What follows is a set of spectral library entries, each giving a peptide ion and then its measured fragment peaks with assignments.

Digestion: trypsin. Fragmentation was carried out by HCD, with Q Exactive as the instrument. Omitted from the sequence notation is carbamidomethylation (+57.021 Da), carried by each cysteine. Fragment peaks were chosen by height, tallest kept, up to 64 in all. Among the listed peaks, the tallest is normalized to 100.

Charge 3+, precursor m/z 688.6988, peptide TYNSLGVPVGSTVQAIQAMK
147.113,20 y1
159.091,11
169.133,59 VP-CO internal
173.128,18 SL-CO internal
175.119,23
197.128,43 VP internal
200.102,10 QA internal
200.139,23 VQ-CO internal
201.124,17 SL internal
202.083,11 NS internal
215.139,10
228.134,14 VQ internal
237.123,100 a2
254.149,31 GVP internal
258.145,10 SLG internal
265.118,30 b2
278.114,10 YN internal
278.152,11 y2
313.186,20 QAI internal
315.165,12 NSL internal
323.170,15
341.181,14 PVGS internal
349.190,24 y3
372.189,15 NSLG internal
379.162,13 b3
406.208,22
424.219,23
448.180,10 b4-H2O
459.236,10 y4-H2O
460.222,14 y4-NH3
466.193,12 b4
471.257,12
477.248,29 y4
495.257,10
541.290,10
561.267,10 b5-H2O
590.336,24 y5
601.263,14
605.305,30
618.289,14 b6-H2O
636.298,10 b6
647.354,12
661.370,51 y6
665.362,28 y13++
669.355,12
690.339,10
700.329,14
717.356,26 b7-H2O
718.343,29 b7-NH3
735.366,24 b7
771.417,13
772.399,31 y7-NH3
789.428,75 y7
854.458,15
888.500,32 y8
889.489,10
918.485,11
918.991,15
989.550,17 y9
1076.577,10 y10
1133.600,53 y11
1232.667,9 y12
1293.702,9
1329.720,18 y13
Confidence: 0.99

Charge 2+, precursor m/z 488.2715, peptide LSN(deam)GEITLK
70.029,1
70.066,2
72.081,1
84.081,1 immonium K-NH3
86.097,100 immonium L/I
86.101,2
96.904,4
125.107,6
128.107,2
129.102,4 y1-H2O
130.086,1 y1-NH3
147.112,5 y1
155.118,4
173.128,26 a2
175.119,2
201.123,14 b2
215.139,1 IT internal
260.196,3 y2
302.097,2 N(deam)GE internal
361.244,9 y3
389.132,1 SN(deam)GE internal
474.329,5 y4
498.220,3
516.229,3
603.265,1
660.390,6 y6
775.417,12 y7
862.449,8 y8
Confidence: 0.99